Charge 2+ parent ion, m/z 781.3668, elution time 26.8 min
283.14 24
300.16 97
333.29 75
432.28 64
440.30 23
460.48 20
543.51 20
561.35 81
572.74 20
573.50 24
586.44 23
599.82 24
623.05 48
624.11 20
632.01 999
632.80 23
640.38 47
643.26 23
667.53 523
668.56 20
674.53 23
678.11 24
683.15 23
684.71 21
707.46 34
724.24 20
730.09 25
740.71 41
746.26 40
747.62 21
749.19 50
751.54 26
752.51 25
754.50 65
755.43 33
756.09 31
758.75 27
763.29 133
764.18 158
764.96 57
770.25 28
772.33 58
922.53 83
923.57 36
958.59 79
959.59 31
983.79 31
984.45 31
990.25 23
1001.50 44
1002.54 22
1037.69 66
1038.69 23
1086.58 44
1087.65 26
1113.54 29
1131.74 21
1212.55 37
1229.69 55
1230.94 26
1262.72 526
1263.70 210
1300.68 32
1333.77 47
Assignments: y3 +ASR at 333.29; y4 +V at 432.28; y5 +E at 561.35; y6 +I at 674.53; y8 +M[Oxidation]T at 922.53; y9 +D at 1037.69; y11 +PQ at 1262.72; y11^2+ at 632.01; y12 +A at 1333.77; y12^2+ at 667.53; b3 +NNA at 300.16; b6 +PQD at 640.38; b9 +M[Oxidation]TI at 1001.50; b11 +EV at 1229.69; b12 +A at 1300.68; y5-H2O at 543.51; b3-NH3 at 283.14; b9-NH3 at 984.45; b10-NH3 at 1113.54; b11-NH3 at 1212.55; y8 13C at 923.57; b9 13C at 1002.54; y9 13C at 1038.69; y11 13C at 1263.70
Likeliest peptide: NNAPQDM[Oxidation]TIEVASR (secure, 99%)
Mods: oxidation on M7 | Mass error: -0.8 ppm | Backbone bonds with an ion: 9 of 13 | Precursor neutral mass: 1560.719 Da | Order not fixed by the main ion series: P4-Q5, M7-T8, S13-R14

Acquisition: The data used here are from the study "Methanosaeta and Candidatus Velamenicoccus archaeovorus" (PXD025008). Sample conditions: run type: fraction series; organism: Methanosaeta and Candidatus Velamenicoccus archaeovorus (enrichment culture); material: cells; medium: methanogenic medium with limonene as carbon source; fraction: gel slice 02. Enzymatic digestion was performed using trypsin. Run on LTQ Orbitrap Velos, fragmented with CID. MS2 resolution: low (0.5 m/z tolerance).